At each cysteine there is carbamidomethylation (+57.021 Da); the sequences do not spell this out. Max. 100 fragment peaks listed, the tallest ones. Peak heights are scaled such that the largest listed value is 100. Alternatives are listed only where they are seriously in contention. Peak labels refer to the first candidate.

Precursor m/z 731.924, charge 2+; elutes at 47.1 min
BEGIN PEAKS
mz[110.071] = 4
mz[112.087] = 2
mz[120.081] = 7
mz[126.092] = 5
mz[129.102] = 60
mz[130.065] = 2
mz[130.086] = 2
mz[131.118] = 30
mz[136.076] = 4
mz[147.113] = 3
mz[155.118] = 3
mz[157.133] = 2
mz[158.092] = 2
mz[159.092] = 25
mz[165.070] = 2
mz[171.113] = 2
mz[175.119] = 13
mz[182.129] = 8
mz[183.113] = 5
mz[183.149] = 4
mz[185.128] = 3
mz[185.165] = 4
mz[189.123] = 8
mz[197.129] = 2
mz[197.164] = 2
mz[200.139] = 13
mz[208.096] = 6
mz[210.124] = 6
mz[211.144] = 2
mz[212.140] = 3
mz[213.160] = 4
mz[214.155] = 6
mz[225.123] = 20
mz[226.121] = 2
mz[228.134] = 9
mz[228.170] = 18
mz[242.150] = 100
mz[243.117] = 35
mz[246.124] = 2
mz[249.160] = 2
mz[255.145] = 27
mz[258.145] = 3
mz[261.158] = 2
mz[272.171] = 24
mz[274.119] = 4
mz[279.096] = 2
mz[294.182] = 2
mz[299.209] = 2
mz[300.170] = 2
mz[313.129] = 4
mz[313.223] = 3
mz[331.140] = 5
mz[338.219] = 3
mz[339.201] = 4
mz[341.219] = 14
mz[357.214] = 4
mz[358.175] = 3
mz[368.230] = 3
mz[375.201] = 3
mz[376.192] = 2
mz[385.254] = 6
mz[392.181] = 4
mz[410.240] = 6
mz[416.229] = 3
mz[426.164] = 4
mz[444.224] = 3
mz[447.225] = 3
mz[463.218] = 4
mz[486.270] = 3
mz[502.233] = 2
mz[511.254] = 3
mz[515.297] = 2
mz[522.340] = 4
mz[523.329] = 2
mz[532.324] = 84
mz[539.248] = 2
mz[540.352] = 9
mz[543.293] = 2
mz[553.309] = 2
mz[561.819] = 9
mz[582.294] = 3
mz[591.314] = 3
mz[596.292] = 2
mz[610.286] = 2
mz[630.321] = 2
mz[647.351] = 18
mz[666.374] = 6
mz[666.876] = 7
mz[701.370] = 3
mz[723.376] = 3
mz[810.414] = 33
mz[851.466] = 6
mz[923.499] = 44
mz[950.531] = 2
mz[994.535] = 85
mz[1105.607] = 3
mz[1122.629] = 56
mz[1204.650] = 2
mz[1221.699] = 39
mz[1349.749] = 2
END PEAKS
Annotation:
ion	m/z
y1	175.119
y2	272.171
y3	385.254
y4	532.324
y5	647.351
y6	810.414
y7	923.499
y8	994.535
y9	1122.629
y9(2+)	561.819
y10	1221.699
y11	1349.749
b2	242.150
b3	341.219
b5	540.352
y1-NH3	158.092
y2-NH3	255.145
y3-NH3	368.230
y4-NH3	515.297
y5-NH3	630.321
y9-NH3	1105.607
y9-NH3(2+)	553.309
y11-H2O(2+)	666.374
b2-NH3	225.123
b5-H2O	522.340
b5-NH3	523.329
a2	214.155
a3	313.223
AL-CO internal	157.133
LP-CO internal	183.149
AL internal	185.128
KA internal	200.139
LP internal	211.144
QV internal	228.134
VK internal	228.170
FL internal	261.158
YD internal	279.096
VKA internal	299.209
LYD internal	392.181
YDF internal	426.164
ALYD internal	463.218
LYDF internal	539.248
imm R-NH3	112.087
imm F	120.081
imm Y	136.076
y11-H2O(2+) iso1	666.876
Top hit: IQVKALYDFLPR
Probability correct: 0.99
Mods: none
Intensity explained: 69%
Backbone bonds with an ion: 11 of 11
Order not fixed by the main ion series: none

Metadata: Experimental condition: run type: standard. Fragmented by HCD. Origin: chemical peptide synthesis.